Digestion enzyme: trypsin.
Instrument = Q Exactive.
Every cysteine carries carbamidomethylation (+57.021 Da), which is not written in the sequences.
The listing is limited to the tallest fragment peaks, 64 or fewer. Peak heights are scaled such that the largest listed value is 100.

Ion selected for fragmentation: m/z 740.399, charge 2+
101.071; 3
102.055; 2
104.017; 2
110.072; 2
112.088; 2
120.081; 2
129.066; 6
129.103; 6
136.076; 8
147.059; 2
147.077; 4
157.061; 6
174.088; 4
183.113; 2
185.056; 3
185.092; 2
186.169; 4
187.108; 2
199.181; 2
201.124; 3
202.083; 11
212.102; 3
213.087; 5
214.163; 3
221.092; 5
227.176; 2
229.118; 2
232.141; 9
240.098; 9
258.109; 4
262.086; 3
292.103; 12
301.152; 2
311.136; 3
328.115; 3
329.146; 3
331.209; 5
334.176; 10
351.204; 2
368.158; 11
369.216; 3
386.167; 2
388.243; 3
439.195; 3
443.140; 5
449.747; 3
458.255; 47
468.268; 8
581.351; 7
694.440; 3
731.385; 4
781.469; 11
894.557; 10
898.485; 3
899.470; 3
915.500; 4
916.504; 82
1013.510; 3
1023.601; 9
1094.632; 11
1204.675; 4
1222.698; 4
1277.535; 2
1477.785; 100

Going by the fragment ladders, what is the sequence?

Since the precursor at m/z 740.399 has charge 2+, its neutral mass is 1478.783 Da.

y series | from C-terminus | start H2O + H+ (19.018):
y2 232.141: +213.123 = a gap that may be G + R, or N + V (this step gives no order)
y3 331.209: +99.068 = V
y4 468.268: +137.059 = H
y5 581.351: +113.083 = L/I
y6 694.440: +113.089 = L/I
y7 781.469: +87.029 = S
y8 894.557: +113.088 = L/I
y9 1023.601: +129.044 = E
y10 1094.632: +71.031 = A
y11 1222.698: +128.066 = Q
The gap from the last y ion to the whole peptide (MH+) is 257.09, which corresponds to a gap that may be C(+57.02) + P, or E + Q (this step gives no order)

b ions: N-terminus first, starting mass one proton (1.007):
b2 258.109: +257.102 = a gap that may be A + W, or C(+57.02) + P, or E + Q (this step gives no order)
b3 386.167: +128.058 = Q

That gives [257.102]QAELSLLHV[213.123]; these steps do not settle the rest. L is written for L/I.

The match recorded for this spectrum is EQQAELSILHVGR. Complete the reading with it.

257.102 = EQ (calculated 257.101)
213.123 = GR (calculated 213.123)
Its calculated mass is 1478.784 Da, and the precursor gives 1478.783.

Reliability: near certain
Marked peaks: 232.141 (y2), 331.209 (y3), 468.268 (y4), 581.351 (y5), 694.440 (y6), 781.469 (y7), 894.557 (y8), 1023.601 (y9), 1094.632 (y10), 1222.698 (y11), 258.109 (b2), 386.167 (b3), 1204.675 (y11-H2O), 240.098 (b2-H2O), 368.158 (b3-H2O), 439.195 (b4-H2O), 102.055 (a1), 311.136 (internal QAE-H2O), 329.146 (internal QAE), 101.071 (Imm-Q), 110.072 (Imm-H), 112.088 (Imm-R-NH3)